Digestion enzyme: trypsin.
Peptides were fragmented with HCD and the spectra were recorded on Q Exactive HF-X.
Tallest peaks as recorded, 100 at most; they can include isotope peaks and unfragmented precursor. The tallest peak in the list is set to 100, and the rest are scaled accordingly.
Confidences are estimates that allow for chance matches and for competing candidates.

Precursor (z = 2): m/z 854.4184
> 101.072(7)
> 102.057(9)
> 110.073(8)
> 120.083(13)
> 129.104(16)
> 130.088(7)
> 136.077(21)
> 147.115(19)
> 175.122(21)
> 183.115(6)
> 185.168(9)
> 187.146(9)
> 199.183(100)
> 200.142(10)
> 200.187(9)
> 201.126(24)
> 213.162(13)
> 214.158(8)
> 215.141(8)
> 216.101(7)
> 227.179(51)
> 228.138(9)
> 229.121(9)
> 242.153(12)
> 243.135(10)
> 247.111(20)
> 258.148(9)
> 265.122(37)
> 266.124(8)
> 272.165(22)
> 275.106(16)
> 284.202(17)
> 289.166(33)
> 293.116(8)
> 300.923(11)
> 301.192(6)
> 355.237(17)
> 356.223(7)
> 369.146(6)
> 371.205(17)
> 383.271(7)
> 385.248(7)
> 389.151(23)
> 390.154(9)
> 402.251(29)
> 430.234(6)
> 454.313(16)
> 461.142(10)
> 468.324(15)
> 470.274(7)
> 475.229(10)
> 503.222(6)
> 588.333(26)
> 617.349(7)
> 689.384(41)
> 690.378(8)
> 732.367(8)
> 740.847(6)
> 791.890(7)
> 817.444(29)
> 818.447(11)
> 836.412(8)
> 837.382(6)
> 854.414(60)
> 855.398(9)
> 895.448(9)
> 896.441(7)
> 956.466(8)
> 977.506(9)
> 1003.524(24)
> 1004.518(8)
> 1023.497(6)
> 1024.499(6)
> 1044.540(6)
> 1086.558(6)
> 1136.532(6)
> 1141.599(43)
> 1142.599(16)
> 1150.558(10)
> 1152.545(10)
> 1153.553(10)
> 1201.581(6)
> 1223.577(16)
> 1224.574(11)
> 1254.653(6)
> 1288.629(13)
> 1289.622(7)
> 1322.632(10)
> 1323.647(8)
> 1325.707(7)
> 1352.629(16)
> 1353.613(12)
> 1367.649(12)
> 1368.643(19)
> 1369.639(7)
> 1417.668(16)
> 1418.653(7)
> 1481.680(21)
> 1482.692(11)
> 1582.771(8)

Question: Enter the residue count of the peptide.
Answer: 13 amino acid residues.

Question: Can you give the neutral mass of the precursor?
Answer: 1706.822 Da, calculated as (m/z − 1.00728) × 2.

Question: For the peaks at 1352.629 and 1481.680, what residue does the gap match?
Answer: Here the gap is 129.051, a match for glutamate (E) with its residue mass of 129.043.

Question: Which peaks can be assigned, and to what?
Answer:
  175.12 y1 +R
  289.17 y2 +N
  402.25 y3 +I
  588.33 y4 +W
  689.38 y5 +T
  817.44 y6 +Q
  1003.52 y7 +W
  1150.56 y8 +M[+15.9949]
  1352.63 y10 +SD
  1481.68 y11 +E
  227.18 b2 +LI
  356.22 b3 +E
  1086.56 y8-CH4SO
  1288.63 y10-CH4SO
  1417.67 y11-CH4SO
  199.18 a2
  101.07 Q immonium
  102.06 E immonium
  200.19 a2+i
  818.45 y6+i
  1289.62 y10-CH4SO+i
  1482.69 y11+i

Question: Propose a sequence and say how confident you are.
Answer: LIESDM[+15.9949]WQTWINR
Estimated confidence: 90%

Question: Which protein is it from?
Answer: YqeG family HAD IIIA-type phosphatase (KII88_01690, A0AB35FXB5, Leuconostoc gelidum), residues 140 to 152; the same sequence is also encoded elsewhere (other genes: 1).